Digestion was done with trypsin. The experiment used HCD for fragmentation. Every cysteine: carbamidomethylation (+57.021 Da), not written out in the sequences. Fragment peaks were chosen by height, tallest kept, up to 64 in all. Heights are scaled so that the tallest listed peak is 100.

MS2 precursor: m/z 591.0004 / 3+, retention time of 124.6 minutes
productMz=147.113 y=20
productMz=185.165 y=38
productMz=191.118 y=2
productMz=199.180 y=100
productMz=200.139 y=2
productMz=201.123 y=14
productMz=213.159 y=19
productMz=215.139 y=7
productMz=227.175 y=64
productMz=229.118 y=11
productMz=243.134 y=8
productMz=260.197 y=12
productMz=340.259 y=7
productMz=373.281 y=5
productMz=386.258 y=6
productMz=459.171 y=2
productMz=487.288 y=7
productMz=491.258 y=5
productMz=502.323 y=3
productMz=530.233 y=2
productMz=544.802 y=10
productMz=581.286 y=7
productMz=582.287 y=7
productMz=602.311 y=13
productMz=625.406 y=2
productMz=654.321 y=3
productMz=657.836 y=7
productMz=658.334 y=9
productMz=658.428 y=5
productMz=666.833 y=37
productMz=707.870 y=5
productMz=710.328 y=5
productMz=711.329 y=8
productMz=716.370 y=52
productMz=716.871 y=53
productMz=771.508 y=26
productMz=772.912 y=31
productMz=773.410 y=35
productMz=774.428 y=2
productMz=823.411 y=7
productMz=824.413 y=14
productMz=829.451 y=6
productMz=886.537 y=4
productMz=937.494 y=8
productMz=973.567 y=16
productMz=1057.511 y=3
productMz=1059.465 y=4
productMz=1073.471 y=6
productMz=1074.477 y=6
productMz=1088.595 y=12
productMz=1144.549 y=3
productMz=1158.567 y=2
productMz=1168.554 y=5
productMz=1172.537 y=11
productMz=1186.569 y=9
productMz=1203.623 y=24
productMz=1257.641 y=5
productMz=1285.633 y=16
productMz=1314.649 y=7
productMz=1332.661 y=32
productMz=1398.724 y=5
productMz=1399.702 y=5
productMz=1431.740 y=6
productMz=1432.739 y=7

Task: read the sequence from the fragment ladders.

From precursor m/z 591.0004 and charge 3+, the neutral mass comes to 1769.979 Da.

y series read C-terminus first; origin at water plus a proton (19.018):
y1 147.113: +128.095 = K
y2 260.197: +113.084 = L/I
y3 373.281: +113.084 = L/I
y4 502.323: +129.042 = E
y5 658.428: +156.105 = R
y6 771.508: +113.080 = L/I
y7 886.537: +115.029 = D
y8 973.567: +87.030 = S
y9 1088.595: +115.028 = D
y10 1203.623: +115.028 = D
y11 1332.661: +129.038 = E
y12 1431.740: +99.079 = V
From the final y ion to the whole peptide (MH+): 339.25 = a gap, left open

Beginning at a proton (1.007), read the b ions from the N-terminus:
b2 227.175: +226.168 = a gap consistent with L/I + L/I
b3 340.259: +113.084 = L/I

Partial sequence: [gap 226.168]LVEDDSDLRELLK. Any L could be I.

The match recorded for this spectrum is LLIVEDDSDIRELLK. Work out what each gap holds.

LL accounts for the 226.168 gap (calc. 226.168).
The whole peptide comes to 1769.977 Da, against 1769.979 measured.

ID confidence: high, 99%
Identified fragments: 147.113 y1 | 185.165 IV-CO internal | 199.180 a2 | 201.123 VE-CO internal | 213.159 IV internal | 215.139 EL-CO internal | 227.175 b2 | 229.118 VE internal | 243.134 EL internal | 260.197 y2 | 340.259 b3 | 373.281 y3 | 386.258 y6²⁺ | 459.171 VEDD internal | 487.288 y8²⁺ | 502.323 y4 | 544.802 y9²⁺ | 602.311 y10²⁺ | 657.836 y11-H2O²⁺ | 658.334 y11-H2O²⁺+i | 658.428 y5 | 666.833 y11²⁺ | 716.370 y12²⁺ | 716.871 y12²⁺+i | 771.508 y6 | 772.912 y13²⁺ | 773.410 y13²⁺+i | 829.451 y14²⁺ | 886.537 y7 | 973.567 y8 | 1088.595 y9 | 1203.623 y10 | 1314.649 y11-H2O | 1332.661 y11 | 1431.740 y12 | 1432.739 y12+i